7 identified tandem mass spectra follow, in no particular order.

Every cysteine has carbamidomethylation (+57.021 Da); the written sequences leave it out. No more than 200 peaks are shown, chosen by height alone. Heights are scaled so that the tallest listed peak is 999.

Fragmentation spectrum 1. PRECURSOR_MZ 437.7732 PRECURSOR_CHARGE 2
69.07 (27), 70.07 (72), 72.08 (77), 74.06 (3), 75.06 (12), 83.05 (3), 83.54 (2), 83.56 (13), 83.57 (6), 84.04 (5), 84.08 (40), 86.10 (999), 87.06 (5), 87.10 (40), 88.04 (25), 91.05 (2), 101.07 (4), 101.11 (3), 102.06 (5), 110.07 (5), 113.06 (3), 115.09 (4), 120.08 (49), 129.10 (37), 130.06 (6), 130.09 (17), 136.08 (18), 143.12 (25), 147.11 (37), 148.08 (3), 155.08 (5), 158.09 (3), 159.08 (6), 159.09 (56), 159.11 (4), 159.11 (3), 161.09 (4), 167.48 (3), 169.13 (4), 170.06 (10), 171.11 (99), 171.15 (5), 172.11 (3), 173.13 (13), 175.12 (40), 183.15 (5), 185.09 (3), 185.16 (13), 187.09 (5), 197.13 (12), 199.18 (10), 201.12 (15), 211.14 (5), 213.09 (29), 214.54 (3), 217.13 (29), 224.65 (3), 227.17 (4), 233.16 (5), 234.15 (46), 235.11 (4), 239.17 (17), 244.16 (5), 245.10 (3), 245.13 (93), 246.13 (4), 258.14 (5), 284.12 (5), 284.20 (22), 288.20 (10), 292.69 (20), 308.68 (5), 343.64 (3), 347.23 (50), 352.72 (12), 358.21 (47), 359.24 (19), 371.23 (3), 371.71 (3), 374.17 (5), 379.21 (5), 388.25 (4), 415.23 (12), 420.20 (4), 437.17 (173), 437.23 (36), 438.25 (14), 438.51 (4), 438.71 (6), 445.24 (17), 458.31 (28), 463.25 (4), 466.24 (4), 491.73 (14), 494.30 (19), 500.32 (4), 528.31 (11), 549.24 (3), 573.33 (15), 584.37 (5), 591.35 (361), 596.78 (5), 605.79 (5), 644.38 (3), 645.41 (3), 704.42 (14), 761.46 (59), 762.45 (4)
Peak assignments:
m/z 147.11: y1+
m/z 234.15: y2+
m/z 347.23: y3+
m/z 494.30: y4+
m/z 591.35: y5+
m/z 352.72: y6++
m/z 761.46: y7+
m/z 171.11: b2+
m/z 284.20: b3+
m/z 129.10: y1-H2O+
m/z 130.09: y1-NH3+
m/z 143.12: a2+
m/z 173.13: IS-CO internal
m/z 183.15: IP-CO internal
m/z 201.12: IS internal
m/z 211.14: IP internal
m/z 217.13: PF-CO internal
m/z 245.13: PF internal
m/z 358.21: IPF internal
m/z 70.07: immonium P
m/z 84.08: immonium K-NH3
m/z 86.10: immonium L/I
m/z 101.11: immonium K
m/z 120.08: immonium F
m/z 87.10: immonium L/I isotope
m/z 172.11: b2+ isotope
m/z 246.13: PF internal isotope
Plausible peptides:
- IGIPFISK: 99%
Share of listed intensity explained: 70%
Bonds covered: 7 of 7

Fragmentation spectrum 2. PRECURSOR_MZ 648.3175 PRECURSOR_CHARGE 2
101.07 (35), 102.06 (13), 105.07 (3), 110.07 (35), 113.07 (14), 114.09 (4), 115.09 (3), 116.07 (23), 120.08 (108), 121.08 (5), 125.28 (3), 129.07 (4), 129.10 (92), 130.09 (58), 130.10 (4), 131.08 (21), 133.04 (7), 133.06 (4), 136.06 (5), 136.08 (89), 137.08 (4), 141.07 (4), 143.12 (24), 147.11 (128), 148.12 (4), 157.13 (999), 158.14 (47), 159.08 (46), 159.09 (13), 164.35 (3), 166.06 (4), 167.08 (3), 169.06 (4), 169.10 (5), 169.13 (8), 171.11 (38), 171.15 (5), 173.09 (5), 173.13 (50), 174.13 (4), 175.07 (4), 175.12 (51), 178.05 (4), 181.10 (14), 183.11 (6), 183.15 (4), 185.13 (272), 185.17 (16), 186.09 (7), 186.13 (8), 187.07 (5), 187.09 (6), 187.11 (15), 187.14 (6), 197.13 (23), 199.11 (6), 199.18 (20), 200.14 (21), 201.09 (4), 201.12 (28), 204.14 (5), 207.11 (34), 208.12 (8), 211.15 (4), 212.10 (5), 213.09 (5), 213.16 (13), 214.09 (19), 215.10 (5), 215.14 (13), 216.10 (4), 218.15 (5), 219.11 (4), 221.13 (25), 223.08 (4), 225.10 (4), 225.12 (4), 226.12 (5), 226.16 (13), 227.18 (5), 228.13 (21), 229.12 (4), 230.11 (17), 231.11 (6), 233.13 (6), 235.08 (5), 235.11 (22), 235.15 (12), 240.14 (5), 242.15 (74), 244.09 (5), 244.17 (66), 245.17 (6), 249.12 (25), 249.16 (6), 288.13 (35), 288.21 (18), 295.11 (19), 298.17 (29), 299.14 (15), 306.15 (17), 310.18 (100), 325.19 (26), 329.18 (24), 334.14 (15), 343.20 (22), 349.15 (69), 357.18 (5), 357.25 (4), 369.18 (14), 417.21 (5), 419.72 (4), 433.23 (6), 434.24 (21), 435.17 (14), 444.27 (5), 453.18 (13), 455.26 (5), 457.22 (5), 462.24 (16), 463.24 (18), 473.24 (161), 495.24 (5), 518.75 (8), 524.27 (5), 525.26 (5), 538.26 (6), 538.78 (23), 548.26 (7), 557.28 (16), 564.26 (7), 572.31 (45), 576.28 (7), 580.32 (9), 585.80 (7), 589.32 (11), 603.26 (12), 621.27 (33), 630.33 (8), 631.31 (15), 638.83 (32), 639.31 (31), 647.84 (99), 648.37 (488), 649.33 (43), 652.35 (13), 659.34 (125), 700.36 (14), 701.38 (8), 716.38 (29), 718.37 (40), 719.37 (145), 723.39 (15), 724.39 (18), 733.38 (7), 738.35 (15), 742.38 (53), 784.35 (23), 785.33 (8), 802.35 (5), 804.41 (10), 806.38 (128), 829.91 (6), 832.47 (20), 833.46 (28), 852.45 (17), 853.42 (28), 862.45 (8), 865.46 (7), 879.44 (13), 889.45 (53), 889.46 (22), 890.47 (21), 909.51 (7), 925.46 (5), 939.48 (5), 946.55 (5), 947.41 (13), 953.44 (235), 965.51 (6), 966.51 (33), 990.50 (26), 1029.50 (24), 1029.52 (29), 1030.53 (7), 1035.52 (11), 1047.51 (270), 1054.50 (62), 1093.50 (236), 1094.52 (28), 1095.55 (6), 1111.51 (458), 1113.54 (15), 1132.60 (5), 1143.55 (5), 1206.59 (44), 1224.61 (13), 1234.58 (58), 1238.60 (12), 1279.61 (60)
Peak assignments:
m/z 147.11: y1+
m/z 310.18: y2+
m/z 473.24: y3+
m/z 572.31: y4+
m/z 659.34: y5+
m/z 806.38: y6+
m/z 953.44: y7+
m/z 1054.50: y8+
m/z 1111.51: y9+
m/z 1224.61: y10+
m/z 185.13: b2+
m/z 242.15: b3+
m/z 343.20: b4+
m/z 129.10: y1-H2O+
m/z 130.09: y1-NH3+
m/z 742.38: y6-CH4SO+
m/z 889.45: y7-CH4SO+
m/z 1047.51: y9-CH4SO+
m/z 1093.50: y9-H2O+
m/z 1206.59: y10-H2O+
m/z 325.19: b4-H2O+
m/z 157.13: a2+
m/z 131.08: GT-CO internal
m/z 141.07: GT-H2O internal
m/z 143.12: IG-CO internal
m/z 159.08: GT internal
m/z 169.10: SV-H2O internal
m/z 171.11: IG internal
m/z 187.11: SV internal
m/z 221.13: TF-CO internal
m/z 231.11: TF-H2O internal
m/z 249.12: TF internal
m/z 295.11: FM[+15.9949] internal
m/z 334.14: M[+15.9949]SV internal
m/z 120.08: immonium F
m/z 136.08: immonium Y
m/z 121.08: immonium F isotope
m/z 130.10: y1-H2O+ isotope
m/z 137.08: immonium Y isotope
m/z 148.12: y1+ isotope
m/z 158.14: a2+ isotope
m/z 186.13: b2+ isotope
Plausible peptides:
- AIGTFM[+15.9949]SVYYK: 99%
Share of listed intensity explained: 59%
Bonds covered: 10 of 10

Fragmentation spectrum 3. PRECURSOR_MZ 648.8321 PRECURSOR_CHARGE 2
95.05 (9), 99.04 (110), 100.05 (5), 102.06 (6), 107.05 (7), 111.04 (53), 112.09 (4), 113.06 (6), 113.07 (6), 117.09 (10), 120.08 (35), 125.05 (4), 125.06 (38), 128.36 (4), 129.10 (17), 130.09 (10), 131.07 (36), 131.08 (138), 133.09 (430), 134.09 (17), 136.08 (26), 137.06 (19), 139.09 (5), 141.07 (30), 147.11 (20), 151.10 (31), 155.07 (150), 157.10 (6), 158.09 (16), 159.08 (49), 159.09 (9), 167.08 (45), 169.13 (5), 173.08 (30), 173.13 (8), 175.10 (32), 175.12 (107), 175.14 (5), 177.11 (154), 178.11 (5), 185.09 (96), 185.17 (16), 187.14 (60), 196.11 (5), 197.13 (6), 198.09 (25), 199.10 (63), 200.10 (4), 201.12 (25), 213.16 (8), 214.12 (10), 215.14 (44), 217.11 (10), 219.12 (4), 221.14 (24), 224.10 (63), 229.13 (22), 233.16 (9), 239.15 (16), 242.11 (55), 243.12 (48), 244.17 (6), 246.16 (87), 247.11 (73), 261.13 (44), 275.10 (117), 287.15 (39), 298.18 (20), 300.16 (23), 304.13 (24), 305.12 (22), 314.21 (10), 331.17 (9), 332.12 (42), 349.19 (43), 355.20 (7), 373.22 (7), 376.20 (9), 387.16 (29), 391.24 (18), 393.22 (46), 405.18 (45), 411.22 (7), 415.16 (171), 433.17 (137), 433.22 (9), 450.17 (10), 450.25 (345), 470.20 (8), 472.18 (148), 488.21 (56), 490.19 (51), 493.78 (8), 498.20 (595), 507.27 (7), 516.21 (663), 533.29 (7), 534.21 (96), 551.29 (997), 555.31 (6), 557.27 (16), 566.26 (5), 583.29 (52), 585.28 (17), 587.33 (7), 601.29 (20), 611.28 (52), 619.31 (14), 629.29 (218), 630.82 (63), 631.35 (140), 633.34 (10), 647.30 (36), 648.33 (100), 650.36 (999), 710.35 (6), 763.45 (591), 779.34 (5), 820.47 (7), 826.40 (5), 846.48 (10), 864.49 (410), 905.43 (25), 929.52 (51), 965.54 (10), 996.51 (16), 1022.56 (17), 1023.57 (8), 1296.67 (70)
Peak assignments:
m/z 175.12: y1+
m/z 246.16: y2+
m/z 393.22: y3+
m/z 450.25: y4+
m/z 551.29: y5+
m/z 763.45: y7+
m/z 864.49: y8+
m/z 965.54: y9+
m/z 1022.56: y10+
m/z 275.10: b2+
m/z 332.12: b3+
m/z 433.17: b4+
m/z 158.09: y1-NH3+
m/z 229.13: y2-NH3+
m/z 376.20: y3-NH3+
m/z 433.22: y4-NH3+
m/z 533.29: y5-H2O+
m/z 633.34: y6-NH3+
m/z 846.48: y8-H2O+
m/z 415.16: b4-H2O+
m/z 516.21: b5-H2O+
m/z 629.29: b6-H2O+
m/z 247.11: a2+
m/z 304.13: a3+
m/z 405.18: a4+
m/z 131.08: GT-CO internal
m/z 141.07: GT-H2O internal
m/z 159.08: GT internal
m/z 173.13: VT-CO internal
m/z 185.17: LV-CO internal
m/z 187.14: TL-CO internal
m/z 197.13: TL-H2O internal
m/z 201.12: VT internal
m/z 213.16: LV internal
m/z 215.14: TL internal
m/z 314.21: TLV internal
m/z 112.09: immonium R-NH3
m/z 120.08: immonium F
m/z 136.08: immonium Y
Plausible peptides:
- [-17.0265]-QYGTTLVTGFAR: 99%
Share of listed intensity explained: 50%
Bonds covered: 9 of 11

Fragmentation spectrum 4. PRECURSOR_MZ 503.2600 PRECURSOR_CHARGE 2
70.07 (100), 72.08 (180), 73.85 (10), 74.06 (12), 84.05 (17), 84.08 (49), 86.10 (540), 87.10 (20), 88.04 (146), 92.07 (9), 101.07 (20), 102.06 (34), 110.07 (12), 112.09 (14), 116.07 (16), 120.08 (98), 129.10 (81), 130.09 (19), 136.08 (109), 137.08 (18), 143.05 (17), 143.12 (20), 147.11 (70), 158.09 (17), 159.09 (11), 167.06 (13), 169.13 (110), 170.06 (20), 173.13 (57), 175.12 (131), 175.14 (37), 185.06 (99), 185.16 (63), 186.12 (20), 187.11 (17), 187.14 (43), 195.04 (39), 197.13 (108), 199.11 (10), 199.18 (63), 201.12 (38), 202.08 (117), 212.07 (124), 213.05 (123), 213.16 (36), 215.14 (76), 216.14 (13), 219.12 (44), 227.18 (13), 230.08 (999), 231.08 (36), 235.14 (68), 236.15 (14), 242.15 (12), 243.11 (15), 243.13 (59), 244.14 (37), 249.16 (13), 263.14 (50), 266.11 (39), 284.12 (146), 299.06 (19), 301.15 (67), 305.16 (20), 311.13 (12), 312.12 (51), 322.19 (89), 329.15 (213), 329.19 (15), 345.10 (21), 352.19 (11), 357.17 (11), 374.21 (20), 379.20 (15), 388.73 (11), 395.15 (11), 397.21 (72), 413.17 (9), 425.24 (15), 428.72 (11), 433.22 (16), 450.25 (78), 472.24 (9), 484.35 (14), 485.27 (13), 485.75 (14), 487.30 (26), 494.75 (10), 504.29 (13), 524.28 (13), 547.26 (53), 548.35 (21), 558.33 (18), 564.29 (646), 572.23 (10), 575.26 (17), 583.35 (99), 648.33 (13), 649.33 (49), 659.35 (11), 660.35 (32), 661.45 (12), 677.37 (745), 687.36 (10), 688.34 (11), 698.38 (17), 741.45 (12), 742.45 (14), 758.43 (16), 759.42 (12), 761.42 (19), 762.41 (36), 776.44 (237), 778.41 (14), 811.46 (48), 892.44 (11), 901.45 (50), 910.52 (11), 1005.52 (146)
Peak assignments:
m/z 175.12: y1+
m/z 322.19: y2+
m/z 450.25: y3+
m/z 564.29: y4+
m/z 677.37: y5+
m/z 776.44: y6+
m/z 388.73: y6++
m/z 230.08: b2+
m/z 329.15: b3+
m/z 158.09: y1-NH3+
m/z 305.16: y2-NH3+
m/z 433.22: y3-NH3+
m/z 547.26: y4-NH3+
m/z 660.35: y5-NH3+
m/z 759.42: y6-NH3+
m/z 212.07: b2-H2O+
m/z 213.05: b2-NH3+
m/z 311.13: b3-H2O+
m/z 312.12: b3-NH3+
m/z 88.04: a1+
m/z 202.08: a2+
m/z 301.15: a3+
m/z 494.75: parent-NH3++
m/z 185.16: VL-CO internal
m/z 213.16: VL internal
m/z 243.11: NQ internal
m/z 72.08: immonium V
m/z 84.05: immonium Q-NH3
m/z 86.10: immonium L/I
m/z 101.07: immonium Q
m/z 112.09: immonium R-NH3
m/z 120.08: immonium F
m/z 87.10: immonium L/I isotope
m/z 231.08: b2+ isotope
Plausible peptides:
- DNVLNQFR: 99%
Share of listed intensity explained: 64%
Bonds covered: 6 of 7

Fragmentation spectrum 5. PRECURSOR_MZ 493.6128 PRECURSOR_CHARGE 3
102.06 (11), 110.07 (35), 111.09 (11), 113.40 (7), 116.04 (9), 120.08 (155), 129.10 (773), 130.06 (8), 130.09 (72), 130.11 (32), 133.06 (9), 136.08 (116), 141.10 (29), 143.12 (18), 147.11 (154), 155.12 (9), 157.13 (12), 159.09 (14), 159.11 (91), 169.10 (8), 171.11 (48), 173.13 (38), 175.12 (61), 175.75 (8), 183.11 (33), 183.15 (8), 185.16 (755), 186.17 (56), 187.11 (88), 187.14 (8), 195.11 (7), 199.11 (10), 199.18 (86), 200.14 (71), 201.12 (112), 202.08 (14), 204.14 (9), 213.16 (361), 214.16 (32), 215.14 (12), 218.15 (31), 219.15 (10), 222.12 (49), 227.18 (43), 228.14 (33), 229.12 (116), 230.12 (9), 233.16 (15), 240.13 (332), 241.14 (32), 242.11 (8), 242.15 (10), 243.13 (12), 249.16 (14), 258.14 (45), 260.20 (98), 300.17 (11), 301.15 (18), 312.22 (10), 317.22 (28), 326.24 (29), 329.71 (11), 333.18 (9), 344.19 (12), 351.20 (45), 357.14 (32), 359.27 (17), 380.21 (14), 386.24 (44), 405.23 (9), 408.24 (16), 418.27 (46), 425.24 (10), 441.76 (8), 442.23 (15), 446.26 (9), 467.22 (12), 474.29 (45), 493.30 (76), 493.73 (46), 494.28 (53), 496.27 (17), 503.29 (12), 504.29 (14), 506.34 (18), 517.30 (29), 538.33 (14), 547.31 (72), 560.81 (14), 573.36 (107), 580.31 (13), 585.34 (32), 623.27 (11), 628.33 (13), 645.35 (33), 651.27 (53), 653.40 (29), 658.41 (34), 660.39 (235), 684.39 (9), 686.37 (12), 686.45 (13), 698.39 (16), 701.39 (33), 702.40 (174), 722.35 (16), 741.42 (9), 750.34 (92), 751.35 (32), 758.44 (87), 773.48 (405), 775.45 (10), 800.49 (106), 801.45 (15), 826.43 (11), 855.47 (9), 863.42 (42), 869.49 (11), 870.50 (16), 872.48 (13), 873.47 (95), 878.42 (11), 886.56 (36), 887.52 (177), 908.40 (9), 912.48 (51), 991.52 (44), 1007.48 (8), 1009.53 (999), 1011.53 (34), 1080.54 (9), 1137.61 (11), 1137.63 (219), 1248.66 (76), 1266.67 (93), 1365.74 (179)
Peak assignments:
m/z 147.11: y1+
m/z 260.20: y2+
m/z 359.27: y3+
m/z 506.34: y4+
m/z 653.40: y5+
m/z 855.47: y7+
m/z 912.48: y8+
m/z 1009.53: y9+
m/z 1137.63: y10+
m/z 1266.67: y11+
m/z 1365.74: y12+
m/z 213.16: b2+
m/z 826.43: b8+
m/z 129.10: y1-H2O+
m/z 130.09: y1-NH3+
m/z 991.52: y9-H2O+
m/z 496.27: y9-H2O++
m/z 560.81: y10-NH3++
m/z 1248.66: y11-H2O+
m/z 185.16: a2+
m/z 201.12: VE-CO internal
m/z 229.12: VE internal
m/z 240.13: EK-H2O internal
m/z 242.11: PGS internal
m/z 258.14: EK internal
m/z 357.14: PGSD internal
m/z 651.27: PGSDFF internal
m/z 102.06: immonium E
m/z 120.08: immonium F
m/z 130.11: y1-H2O+ isotope
m/z 186.17: a2+ isotope
m/z 214.16: b2+ isotope
m/z 230.12: VE internal isotope
m/z 241.14: EK-H2O internal isotope
Plausible peptides:
- IVEKPGSDFFVIK: 99%
Share of listed intensity explained: 57%
Bonds covered: 11 of 12

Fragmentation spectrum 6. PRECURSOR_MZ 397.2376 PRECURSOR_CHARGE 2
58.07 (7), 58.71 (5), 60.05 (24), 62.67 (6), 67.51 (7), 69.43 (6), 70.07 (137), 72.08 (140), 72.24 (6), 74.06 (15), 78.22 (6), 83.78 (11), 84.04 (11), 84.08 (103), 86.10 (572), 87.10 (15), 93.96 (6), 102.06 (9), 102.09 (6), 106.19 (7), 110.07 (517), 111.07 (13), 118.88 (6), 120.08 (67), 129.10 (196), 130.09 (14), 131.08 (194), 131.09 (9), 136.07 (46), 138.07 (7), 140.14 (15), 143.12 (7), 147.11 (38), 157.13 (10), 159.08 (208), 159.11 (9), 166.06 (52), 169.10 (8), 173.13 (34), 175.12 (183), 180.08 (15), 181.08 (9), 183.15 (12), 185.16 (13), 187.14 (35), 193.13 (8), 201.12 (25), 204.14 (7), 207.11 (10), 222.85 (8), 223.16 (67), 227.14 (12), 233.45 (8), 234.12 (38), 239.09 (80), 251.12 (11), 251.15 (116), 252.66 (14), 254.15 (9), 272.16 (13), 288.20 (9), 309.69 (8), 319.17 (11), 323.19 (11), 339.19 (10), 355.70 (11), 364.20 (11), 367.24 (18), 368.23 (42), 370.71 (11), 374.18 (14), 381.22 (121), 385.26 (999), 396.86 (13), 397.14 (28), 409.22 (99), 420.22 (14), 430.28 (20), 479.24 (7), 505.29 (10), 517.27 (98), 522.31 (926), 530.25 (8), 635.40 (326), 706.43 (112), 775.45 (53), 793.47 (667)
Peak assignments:
m/z 175.12: y1+
m/z 288.20: y2+
m/z 385.26: y3+
m/z 522.31: y4+
m/z 635.40: y5+
m/z 706.43: y6+
m/z 159.08: b2+
m/z 272.16: b3+
m/z 409.22: b4+
m/z 367.24: y3-H2O+
m/z 368.23: y3-NH3+
m/z 505.29: y4-NH3+
m/z 309.69: y5-NH3++
m/z 254.15: b3-H2O+
m/z 60.05: a1+
m/z 131.08: a2+
m/z 381.22: a4+
m/z 793.47: parent+
m/z 223.16: LH-CO internal
m/z 251.15: LH internal
m/z 70.07: immonium P
m/z 86.10: immonium L/I
m/z 110.07: immonium H
m/z 87.10: immonium L/I isotope
m/z 111.07: immonium H isotope
Plausible peptides:
- SALHPLR: 99%
Share of listed intensity explained: 78%
Bonds covered: 6 of 6

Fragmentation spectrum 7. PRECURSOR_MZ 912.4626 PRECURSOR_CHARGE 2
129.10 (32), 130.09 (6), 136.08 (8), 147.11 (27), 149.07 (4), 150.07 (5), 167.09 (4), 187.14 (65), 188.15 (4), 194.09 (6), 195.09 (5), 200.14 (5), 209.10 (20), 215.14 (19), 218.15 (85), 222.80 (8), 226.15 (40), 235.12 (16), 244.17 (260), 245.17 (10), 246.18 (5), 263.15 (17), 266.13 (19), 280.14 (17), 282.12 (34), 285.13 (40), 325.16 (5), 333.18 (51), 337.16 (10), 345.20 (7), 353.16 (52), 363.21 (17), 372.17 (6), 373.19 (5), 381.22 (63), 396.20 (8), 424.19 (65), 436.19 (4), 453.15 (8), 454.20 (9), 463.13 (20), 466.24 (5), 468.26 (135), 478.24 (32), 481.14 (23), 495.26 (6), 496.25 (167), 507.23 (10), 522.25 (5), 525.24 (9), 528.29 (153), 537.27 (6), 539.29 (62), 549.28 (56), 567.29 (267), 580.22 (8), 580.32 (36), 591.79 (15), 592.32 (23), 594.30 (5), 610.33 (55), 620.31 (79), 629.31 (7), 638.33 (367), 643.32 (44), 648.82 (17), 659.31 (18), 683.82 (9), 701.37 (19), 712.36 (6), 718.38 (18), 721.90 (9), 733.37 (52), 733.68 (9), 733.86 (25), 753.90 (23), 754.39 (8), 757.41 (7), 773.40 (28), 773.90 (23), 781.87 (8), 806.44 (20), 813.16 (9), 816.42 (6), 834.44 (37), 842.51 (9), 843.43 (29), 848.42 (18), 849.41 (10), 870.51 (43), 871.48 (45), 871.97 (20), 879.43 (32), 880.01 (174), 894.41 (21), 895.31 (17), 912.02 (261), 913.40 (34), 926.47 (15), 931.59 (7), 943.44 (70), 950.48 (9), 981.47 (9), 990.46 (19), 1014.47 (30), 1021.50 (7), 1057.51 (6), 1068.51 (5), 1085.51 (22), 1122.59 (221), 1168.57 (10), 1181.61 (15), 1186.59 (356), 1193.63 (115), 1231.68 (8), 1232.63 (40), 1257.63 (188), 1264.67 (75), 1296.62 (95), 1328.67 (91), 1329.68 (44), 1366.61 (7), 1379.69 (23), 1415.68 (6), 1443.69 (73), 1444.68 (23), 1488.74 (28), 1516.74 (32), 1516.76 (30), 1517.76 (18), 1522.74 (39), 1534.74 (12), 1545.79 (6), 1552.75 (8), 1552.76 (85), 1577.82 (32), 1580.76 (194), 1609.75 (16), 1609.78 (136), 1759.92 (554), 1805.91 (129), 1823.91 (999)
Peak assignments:
m/z 147.11: y1+
m/z 244.17: y2+
m/z 381.22: y3+
m/z 528.29: y4+
m/z 643.32: y5+
m/z 843.43: y7+
m/z 990.46: y8+
m/z 1186.59: y10+
m/z 1257.63: y11+
m/z 1328.67: y12+
m/z 733.37: y13++
m/z 1522.74: y14+
m/z 1609.78: y15+
m/z 215.14: b2+
m/z 496.25: b5+
m/z 567.29: b6+
m/z 638.33: b7+
m/z 834.44: b9+
m/z 981.47: b10+
m/z 1068.51: b11+
m/z 1181.61: b12+
m/z 1296.62: b13+
m/z 648.82: b13++
m/z 1443.69: b14+
m/z 1580.76: b15+
m/z 129.10: y1-H2O+
m/z 130.09: y1-NH3+
m/z 226.15: y2-H2O+
m/z 363.21: y3-H2O+
m/z 1122.59: y10-CH4SO+
m/z 1193.63: y11-CH4SO+
m/z 1264.67: y12-CH4SO+
m/z 701.37: y13-CH4SO++
m/z 478.24: b5-H2O+
m/z 549.28: b6-H2O+
m/z 620.31: b7-H2O+
m/z 1232.63: b13-CH4SO+
m/z 1379.69: b14-CH4SO+
m/z 1516.76: b15-CH4SO+
m/z 781.87: b15-H2O++
m/z 187.14: a2+
m/z 468.26: a5+
m/z 539.29: a6+
m/z 610.33: a7+
m/z 1552.76: a15+
m/z 1823.91: parent+
m/z 167.09: GH-CO internal
m/z 195.09: GH internal
m/z 209.10: HA internal
m/z 235.12: HP internal
m/z 266.13: GHA internal
m/z 280.14: HAA internal
m/z 282.12: SGH internal
m/z 285.13: FH internal
m/z 337.16: GHAA internal
m/z 353.16: SGHA internal
m/z 659.31: PVM[+15.9949]SID internal
m/z 188.15: a2+ isotope
m/z 245.17: y2+ isotope
m/z 1329.68: y12+ isotope
m/z 1517.76: b15-CH4SO+ isotope
Plausible peptides:
- TISGHAAPVM[+15.9949]SIDFHPK: 99%
Share of listed intensity explained: 68%
Bonds covered: 14 of 16

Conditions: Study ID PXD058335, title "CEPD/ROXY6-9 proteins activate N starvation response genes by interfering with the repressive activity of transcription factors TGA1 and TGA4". In terms of species, the sample is from Arabidopsis thaliana. Enzyme: trypsin. What were the spectra measured on? Q Exactive HF. Processing: isotope clusters collapsed and converted to charge 1; other peaks left as measured.